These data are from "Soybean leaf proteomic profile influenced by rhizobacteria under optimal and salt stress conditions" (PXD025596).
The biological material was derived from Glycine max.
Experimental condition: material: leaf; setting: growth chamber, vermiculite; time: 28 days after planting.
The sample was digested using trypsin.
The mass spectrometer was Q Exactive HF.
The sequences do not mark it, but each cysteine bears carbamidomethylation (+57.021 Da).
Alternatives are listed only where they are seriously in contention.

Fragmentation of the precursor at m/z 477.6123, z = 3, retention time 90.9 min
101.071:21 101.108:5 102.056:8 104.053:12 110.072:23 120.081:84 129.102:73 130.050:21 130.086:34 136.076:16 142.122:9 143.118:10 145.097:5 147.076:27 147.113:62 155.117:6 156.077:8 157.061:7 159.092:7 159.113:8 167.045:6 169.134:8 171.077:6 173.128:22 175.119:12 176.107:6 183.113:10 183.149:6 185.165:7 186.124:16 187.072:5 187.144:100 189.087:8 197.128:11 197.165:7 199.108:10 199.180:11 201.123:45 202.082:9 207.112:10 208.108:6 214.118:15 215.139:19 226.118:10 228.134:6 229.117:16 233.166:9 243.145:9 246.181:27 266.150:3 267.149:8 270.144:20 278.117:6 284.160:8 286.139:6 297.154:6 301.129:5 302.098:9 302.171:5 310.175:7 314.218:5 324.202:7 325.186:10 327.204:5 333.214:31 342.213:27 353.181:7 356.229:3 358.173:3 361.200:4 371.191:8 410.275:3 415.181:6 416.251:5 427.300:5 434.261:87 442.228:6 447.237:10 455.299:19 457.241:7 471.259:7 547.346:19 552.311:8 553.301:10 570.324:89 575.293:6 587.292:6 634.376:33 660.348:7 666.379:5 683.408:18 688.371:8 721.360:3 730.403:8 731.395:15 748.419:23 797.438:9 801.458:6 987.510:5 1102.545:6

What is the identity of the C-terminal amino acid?
Lysine (K)

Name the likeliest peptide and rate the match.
{"KNVLDINSITSVK": 0.99}

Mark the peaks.
a1 101.108, y1-H2O 129.102, y1-NH3 130.086, y1 147.113, b2-NH3 226.118, b2 243.145, y2 246.181, SIT-H2O internal 284.160, SIT internal 302.171, a3 314.218, b3-H2O 324.202, b3-NH3 325.186, NVL internal 327.204, y3 333.214, b3 342.213, y4-H2O 416.251, a4 427.300, y4 434.261, NVLD internal 442.228, b4 455.299, y5 547.346, b5-H2O 552.311, b5-NH3 553.301, b5 570.324, y6 634.376, b6-NH3 666.379, b6 683.408, y7-H2O 730.403, y7-NH3 731.395, y7 748.419

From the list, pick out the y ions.
y1, y2, y3, y4, y5, y6 and y7.